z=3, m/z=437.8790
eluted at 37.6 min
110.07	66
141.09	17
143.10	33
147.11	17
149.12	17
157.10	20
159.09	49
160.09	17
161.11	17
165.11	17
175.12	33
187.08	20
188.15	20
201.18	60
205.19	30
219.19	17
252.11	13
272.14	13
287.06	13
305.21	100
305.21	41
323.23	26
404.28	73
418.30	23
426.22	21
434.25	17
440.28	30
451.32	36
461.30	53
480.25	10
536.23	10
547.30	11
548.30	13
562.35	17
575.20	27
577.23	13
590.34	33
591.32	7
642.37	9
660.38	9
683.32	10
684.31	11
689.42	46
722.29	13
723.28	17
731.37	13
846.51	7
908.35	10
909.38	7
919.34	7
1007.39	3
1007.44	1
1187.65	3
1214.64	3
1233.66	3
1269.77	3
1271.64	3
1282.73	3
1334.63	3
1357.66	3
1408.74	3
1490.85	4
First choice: [iTRAQ8plex]-VGEFC[Methylthio]HNR (fairly confident)
Mods: an iTRAQ 8-plex tag on the N-terminus and methylthio (MMTS) blocking on C5 | Formula: C48[13C]7H86N17[15N]O15S2 | Theoretical neutral mass: 1310.6167 Da | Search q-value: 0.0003 | Protein: Ubiquitin-like modifier-activating enzyme 1 (UBA1, P22314) | Protein's organism: Homo sapiens | Measured neutral mass: 1310.615 Da | Residues whose order the peaks leave open: F4-C5, H6-N7
Marked peaks:
mz,ion
175.12,y1
426.22,y3
722.29,y5
908.35,y7
404.28,b1
461.30,b2
590.34,b3
562.35,a3
110.07,Imm-H
305.21,cleaved tag

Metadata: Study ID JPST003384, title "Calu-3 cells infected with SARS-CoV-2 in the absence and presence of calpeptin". Species sampled: Homo sapiens. Sample details: strain: Calu-3; material: cells. Digestion enzyme: trypsin. The instrument was TripleTOF 5600.